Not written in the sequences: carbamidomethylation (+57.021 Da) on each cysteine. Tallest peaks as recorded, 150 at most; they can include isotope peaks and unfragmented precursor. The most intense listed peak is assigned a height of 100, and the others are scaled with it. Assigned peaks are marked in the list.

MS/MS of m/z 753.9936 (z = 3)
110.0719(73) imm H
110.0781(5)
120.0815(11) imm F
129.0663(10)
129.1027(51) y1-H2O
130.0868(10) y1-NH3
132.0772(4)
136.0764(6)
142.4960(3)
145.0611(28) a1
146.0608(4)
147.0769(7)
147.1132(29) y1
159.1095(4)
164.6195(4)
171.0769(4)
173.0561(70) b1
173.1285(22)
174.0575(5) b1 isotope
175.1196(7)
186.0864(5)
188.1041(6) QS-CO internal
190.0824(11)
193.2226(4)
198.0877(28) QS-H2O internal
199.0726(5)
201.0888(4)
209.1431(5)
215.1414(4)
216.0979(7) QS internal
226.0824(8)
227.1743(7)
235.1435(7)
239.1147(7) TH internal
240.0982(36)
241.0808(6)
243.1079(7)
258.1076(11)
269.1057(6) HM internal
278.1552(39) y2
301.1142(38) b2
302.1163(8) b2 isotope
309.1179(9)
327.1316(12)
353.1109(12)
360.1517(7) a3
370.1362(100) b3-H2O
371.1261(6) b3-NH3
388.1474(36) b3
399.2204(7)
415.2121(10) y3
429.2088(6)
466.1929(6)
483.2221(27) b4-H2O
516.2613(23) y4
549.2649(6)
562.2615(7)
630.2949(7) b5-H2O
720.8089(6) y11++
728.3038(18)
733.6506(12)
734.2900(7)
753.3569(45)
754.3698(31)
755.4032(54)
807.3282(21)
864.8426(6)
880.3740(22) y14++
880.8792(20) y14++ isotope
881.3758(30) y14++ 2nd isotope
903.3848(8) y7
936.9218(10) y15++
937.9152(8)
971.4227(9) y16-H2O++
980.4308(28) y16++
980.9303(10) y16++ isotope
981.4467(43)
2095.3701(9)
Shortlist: {"(carb)-EQSIFGDHRDEEEETHMK": 0.99}
Formula: C92H138N28O37S
Monoisotopic mass: 2258.9498 Da
Mass error: +4.0 ppm
Intensity explained: 60%
Cleavages seen: 10 of 17
Residues the ladder does not order: F5-D7, H8-E11

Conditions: Organism: Homo sapiens. Proteins were proteolysed with trypsin. The experiment used HCD for fragmentation.